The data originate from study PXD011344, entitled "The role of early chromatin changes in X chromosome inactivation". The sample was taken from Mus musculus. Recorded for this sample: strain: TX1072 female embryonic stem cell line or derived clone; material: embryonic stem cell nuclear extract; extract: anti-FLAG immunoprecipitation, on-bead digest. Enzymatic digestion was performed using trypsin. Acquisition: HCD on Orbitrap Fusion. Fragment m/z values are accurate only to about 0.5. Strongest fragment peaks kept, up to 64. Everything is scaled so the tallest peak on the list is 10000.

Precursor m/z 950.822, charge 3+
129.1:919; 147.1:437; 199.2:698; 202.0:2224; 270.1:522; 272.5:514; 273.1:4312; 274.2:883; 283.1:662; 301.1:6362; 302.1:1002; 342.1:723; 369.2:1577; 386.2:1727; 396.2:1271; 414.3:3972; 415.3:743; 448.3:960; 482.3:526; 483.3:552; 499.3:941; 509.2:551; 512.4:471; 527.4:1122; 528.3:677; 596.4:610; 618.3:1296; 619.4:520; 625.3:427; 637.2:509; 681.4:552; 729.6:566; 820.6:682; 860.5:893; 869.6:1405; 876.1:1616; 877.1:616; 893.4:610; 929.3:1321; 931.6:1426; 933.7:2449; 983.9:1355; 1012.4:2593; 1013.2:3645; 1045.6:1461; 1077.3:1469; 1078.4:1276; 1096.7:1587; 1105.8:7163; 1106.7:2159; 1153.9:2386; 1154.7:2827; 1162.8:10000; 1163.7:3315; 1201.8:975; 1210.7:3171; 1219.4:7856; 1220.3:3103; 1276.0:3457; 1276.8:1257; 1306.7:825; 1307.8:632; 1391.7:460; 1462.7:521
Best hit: SGGVILNGEGTDTNTQDFLANKGLTSIK
Est. probability: 99%
Theoretical neutral mass: 2849.4407 Da; Matched intensity: 65%; Cleavages seen: 17 of 27; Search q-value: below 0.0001; Species: Mus musculus; Residues whose order the peaks leave open: S1-G3, T13-Q16, F18-L19, N21-K22, G23-L24, T25-I27
Assignments: y1-H2O (129.1), y1 (147.1), b3 (202.0), a4 (273.1), b4-H2O (283.1), b4 (301.1), a5 (386.2), b5-H2O (396.2), b5 (414.3), b5 isotope (415.3), y4 (448.3), a6 (499.3), b6-H2O (509.2), b6 (527.4), y11^2+ (596.4), y6 (618.3), y6 isotope (619.4), b8-NH3 (681.4), y8 (860.5), y16^2+ (876.1), y9 (931.6), y17^2+ (933.7), y18^2+ (983.9), y19^2+ (1012.4), y20^2+ (1077.3), y21-H2O^2+ (1096.7), y21^2+ (1105.8), y22^2+ (1162.8), b13 or b24^2+ (1201.8), y23^2+ (1219.4), y24^2+ (1276.0), y12 (1306.7), y12 isotope (1307.8)